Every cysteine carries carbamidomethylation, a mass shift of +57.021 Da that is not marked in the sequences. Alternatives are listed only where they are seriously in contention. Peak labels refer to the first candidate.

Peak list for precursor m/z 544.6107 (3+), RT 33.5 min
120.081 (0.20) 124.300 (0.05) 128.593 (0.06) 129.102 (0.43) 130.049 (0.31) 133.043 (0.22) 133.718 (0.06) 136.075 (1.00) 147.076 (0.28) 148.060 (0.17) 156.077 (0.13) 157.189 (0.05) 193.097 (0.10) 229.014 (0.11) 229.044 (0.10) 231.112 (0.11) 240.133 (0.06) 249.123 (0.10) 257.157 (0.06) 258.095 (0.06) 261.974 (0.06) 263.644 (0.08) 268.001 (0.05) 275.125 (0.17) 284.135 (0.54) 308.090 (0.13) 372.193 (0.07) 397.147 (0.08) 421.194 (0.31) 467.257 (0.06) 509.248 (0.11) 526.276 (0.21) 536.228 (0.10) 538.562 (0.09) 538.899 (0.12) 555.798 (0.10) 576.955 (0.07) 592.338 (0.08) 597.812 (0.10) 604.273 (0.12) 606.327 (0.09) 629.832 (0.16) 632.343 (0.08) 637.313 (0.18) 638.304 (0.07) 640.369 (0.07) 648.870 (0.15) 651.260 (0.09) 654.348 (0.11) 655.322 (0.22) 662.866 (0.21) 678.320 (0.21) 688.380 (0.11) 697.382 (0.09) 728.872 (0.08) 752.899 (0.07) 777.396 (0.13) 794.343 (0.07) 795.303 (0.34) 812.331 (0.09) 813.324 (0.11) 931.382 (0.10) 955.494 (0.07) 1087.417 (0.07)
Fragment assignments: 120.081 b2-H2O(2+); 130.049 y1-H2O; 133.043 imm. C(cam); 148.060 y1; 240.133 b2-NH3; 257.157 b2; 308.090 y2; 467.257 b4-NH3; 555.798 b9(2+); 597.812 b10-NH3(2+); 606.327 b10(2+); 654.348 b11-NH3(2+); 662.866 b11(2+); 678.320 y5; 777.396 y6
Interpretation: KQLNENQVRTLCE
Confidence in the match: firm
Modifications: only the fixed ones
Formula: C66H114N22O24S
Error: +0.3 ppm
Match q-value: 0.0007
Protein: Serine/threonine-protein phosphatase 2A catalytic subunit beta isoform (PPP2CB, P62714)
Measured neutral mass: 1630.810 Da
Stretches of unproven order: K1-Q2, L3-Q7

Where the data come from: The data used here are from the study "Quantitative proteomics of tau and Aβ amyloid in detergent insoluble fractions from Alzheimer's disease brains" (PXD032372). Organism of origin: Homo sapiens. Sample details: material: frontal cortex; clinical group: Alzheimer's disease. Protease used: Lys-N. Precursors were fragmented using HCD; instrument: Orbitrap Eclipse.